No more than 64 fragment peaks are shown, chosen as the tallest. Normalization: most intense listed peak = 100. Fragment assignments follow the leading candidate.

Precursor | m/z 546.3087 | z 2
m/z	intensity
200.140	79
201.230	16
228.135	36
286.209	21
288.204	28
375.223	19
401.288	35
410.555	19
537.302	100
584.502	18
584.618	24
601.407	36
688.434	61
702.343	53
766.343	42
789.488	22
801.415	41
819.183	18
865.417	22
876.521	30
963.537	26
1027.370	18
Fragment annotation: y2 (288.204); y3 (401.288); p-H2O 2+ (537.302); y4 (601.407); y5 (688.434); y6 (789.488); y7 (876.521); y8 (963.537)
Best candidate: QSSTSK(lac)LLR
Confidence: good
Modified residues: lactylation on K6 | Molecular formula: C45H82N14O17 | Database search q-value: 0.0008 | Protein: Chromodomain Y-like protein 2 (CDYL2, Q8N8U2) | Location: 71-79 | Measured neutral mass: 1090.603 Da

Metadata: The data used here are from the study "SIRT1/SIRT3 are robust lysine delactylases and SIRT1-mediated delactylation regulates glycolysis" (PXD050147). organism=Homo sapiens. Recorded for this sample: strain: HepG2; material: cells; health: hepatoblastoma; genotype: wild type; extract: lysine lactylation peptide enrichment (pan anti-Kla). Protein digestion was performed with trypsin. Setup: Q Exactive HF, HCD.